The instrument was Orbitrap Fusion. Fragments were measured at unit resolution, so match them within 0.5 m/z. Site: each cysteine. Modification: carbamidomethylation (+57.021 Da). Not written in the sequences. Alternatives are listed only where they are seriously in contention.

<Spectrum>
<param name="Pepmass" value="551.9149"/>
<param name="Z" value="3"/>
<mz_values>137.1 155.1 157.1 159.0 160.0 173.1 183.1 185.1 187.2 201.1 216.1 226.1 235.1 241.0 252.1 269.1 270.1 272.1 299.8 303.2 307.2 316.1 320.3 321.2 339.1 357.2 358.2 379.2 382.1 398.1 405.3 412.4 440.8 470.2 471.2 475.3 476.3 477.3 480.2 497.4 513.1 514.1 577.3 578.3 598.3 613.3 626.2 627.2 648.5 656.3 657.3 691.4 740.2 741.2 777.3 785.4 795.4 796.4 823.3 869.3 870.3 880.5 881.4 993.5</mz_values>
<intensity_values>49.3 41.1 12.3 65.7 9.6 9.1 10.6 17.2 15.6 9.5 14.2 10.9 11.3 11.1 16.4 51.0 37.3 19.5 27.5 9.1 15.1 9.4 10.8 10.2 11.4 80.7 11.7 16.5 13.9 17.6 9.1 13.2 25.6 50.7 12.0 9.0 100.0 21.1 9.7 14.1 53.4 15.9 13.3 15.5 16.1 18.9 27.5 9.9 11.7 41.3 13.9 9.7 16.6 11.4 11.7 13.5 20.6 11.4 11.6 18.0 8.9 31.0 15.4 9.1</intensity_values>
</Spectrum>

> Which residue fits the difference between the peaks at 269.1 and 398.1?
The gap is 129.0, which matches glutamate (E), residue mass 129.0.

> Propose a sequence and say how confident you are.
MHEDINEEWISDK(+8)
Match confidence: firm

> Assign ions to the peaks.
137.1	y1-H2O
155.1	y1
159.0	W immonium
241.0	a2
252.1	y2-H2O or b2-NH3
269.1	b2
270.1	y2
357.2	y3
358.2	y3 iso1
398.1	b3
470.2	y4
471.2	y4 iso1
513.1	b4
514.1	b4 iso1
626.2	b5
627.2	b5 iso1
656.3	y5
657.3	y5 iso1
740.2	b6
785.4	y6
869.3	b7
870.3	b7 iso1

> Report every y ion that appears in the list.
y1, y2, y3, y4, y5 and y6.

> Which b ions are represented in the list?
b2, b3, b4, b5, b6 and b7.

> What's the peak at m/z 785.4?
m/z 785.4 is y6: the last 6 residues (EWISDK), charge 1+.